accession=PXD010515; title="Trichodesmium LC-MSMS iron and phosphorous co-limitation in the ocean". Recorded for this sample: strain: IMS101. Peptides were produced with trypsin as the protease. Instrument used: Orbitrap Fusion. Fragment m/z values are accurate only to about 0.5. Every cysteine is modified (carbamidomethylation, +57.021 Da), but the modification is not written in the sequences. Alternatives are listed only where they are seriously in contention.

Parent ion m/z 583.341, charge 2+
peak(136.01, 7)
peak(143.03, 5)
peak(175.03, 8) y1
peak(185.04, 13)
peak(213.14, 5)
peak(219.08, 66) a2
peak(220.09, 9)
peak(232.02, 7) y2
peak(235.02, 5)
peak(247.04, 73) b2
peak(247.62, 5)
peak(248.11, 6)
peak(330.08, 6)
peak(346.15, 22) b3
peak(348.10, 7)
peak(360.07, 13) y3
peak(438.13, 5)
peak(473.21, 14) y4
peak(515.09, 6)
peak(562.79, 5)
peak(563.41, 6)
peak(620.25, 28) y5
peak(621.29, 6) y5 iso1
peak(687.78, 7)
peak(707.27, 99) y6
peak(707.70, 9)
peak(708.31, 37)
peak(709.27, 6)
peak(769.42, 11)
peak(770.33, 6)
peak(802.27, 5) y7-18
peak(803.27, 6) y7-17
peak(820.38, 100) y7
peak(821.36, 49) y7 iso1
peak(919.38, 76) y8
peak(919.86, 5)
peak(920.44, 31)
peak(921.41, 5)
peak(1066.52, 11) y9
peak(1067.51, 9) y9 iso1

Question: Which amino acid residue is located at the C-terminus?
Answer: R, that is, arginine.

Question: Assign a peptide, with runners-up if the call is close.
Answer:
* VFVLSFLQGR (99%)

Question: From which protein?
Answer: L-lysine 2,3-aminomutase (Tery_4391, Q10WJ5), residues 388 to 397.

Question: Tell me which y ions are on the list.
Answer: y1, y2, y3, y4, y5, y6, y7, y8 and y9.

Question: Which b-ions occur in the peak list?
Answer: b2 and b3.